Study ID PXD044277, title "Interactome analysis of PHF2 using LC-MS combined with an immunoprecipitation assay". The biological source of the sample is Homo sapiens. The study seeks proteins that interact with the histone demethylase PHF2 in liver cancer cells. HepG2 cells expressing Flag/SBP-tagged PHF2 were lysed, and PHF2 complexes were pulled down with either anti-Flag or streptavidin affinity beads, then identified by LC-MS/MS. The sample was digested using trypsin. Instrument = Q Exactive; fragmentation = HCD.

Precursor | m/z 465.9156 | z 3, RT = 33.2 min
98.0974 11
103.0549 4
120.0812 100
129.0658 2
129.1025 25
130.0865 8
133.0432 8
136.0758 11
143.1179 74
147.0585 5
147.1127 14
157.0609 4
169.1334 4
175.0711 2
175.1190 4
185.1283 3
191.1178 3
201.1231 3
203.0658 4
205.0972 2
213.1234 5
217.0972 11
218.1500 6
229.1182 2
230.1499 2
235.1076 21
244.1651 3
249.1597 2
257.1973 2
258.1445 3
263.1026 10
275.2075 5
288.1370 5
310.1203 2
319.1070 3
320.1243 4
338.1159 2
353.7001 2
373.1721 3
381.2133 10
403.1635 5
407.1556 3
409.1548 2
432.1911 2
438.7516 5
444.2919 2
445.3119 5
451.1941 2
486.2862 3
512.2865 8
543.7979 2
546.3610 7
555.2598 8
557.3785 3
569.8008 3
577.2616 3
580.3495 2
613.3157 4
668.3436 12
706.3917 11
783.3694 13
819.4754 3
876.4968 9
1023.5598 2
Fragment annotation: 147.1127 (y(1)), 275.2075 (y(2)), 445.3119 (y(4)), 546.3610 (y(5)), 706.3917 (y(6)), 353.7001 (y(6)++), 819.4754 (y(7)), 876.4968 (y(8)), 438.7516 (y(8)++), 1023.5598 (y(9)), 512.2865 (y(9)++), 569.8008 (y(10)++), 613.3157 (y(11)++), 258.1445 (b(2)), 373.1721 (b(3)), 577.2616 (b(5)), 129.1025 (y(1)-H2O), 130.0865 (y(1)-NH3), 257.1973 (y(2)-H2O), 143.1179 (a(1)), 230.1499 (a(2)), 175.0711 (SD-CO internal), 203.0658 (SD internal), 205.0972 (FG internal), 235.1076 (DF-CO internal), 263.1026 (DF internal), 319.1070 (C[+57.0215]TG internal), 320.1243 (DFG internal), 407.1556 (SDFG internal), 432.1911 (GLC[+57.0215]T internal), 120.0812 (imm(F)), 133.0432 (imm(C(cam)))
Call: [+57.0215]-LSDFGLC[+57.0215]TGLKK, 85%
Modifications: carbamidomethylation on the N-terminus and carbamidomethylation on C7; Molecular formula: C61H102N16O19S; Calculated monoisotopic mass: 1394.7228 Da; Mass error: +1.6 ppm; Intensity explained: 70%; Bond coverage: 10 of 11; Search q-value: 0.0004; Order not shown by the fragments: G9-L10